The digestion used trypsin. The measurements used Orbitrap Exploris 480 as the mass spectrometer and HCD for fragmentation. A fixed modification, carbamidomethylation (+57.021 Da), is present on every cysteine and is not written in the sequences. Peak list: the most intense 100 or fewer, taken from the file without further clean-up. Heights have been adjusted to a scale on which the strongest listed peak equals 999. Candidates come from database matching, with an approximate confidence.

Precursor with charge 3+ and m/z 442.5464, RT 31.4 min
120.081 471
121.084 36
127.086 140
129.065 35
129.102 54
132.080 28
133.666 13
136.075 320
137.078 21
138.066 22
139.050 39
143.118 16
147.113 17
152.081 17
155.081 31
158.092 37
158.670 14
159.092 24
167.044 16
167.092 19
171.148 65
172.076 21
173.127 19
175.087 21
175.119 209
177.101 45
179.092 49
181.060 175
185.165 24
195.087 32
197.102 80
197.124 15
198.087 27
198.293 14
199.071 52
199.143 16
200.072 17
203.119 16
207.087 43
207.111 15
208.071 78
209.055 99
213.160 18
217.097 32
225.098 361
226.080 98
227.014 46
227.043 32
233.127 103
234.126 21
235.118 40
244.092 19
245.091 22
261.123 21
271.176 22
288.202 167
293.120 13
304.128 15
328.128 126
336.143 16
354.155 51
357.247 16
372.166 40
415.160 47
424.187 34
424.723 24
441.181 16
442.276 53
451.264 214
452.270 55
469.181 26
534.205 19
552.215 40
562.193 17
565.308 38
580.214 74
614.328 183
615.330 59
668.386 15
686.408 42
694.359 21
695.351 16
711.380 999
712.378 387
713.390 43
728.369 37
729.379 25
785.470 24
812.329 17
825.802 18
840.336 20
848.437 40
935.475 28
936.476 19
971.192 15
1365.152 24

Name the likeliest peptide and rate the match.
ENFSHPYYLR - 99%

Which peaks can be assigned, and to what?
175.12 y1
288.20 y2
451.26 y3
614.33 y4
711.38 y5
848.44 y6
424.72 y6 2+
935.48 y7
244.09 b2
158.09 y1-NH3
271.18 y2-NH3
694.36 y5-NH3
226.08 b2-H2O
197.10 int. SH-CO
207.09 int. SH-H2O
225.10 int. SH
233.13 int. PY-CO
235.12 int. HP
261.12 int. PY
354.16 int. FSH-H2O
372.17 int. FSH
424.19 int. PYY
120.08 imm. F
136.08 imm. Y
121.08 imm. F isotope
137.08 imm. Y isotope
452.27 y3 isotope
615.33 y4 isotope
712.38 y5 isotope
936.48 y7 isotope

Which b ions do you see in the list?
b2.